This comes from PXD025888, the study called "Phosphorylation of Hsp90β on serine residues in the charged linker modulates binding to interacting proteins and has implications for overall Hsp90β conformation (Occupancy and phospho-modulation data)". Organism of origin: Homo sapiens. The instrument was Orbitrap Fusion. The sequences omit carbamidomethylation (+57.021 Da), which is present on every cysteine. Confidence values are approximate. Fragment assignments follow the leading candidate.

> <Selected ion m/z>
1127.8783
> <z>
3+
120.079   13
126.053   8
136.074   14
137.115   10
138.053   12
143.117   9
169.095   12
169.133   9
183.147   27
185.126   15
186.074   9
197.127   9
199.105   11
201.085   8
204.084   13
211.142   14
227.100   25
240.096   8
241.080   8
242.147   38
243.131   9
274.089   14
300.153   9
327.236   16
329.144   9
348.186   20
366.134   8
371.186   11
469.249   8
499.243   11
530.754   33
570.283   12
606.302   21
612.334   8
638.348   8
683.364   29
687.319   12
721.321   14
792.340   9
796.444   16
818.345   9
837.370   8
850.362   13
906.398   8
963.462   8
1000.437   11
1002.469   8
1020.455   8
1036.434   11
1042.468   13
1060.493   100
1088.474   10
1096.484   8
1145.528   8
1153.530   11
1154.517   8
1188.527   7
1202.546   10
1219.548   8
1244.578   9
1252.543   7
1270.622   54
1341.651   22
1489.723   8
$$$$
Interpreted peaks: none
Rank 1: no peptide assigned
Neutral mass: 3380.613 Da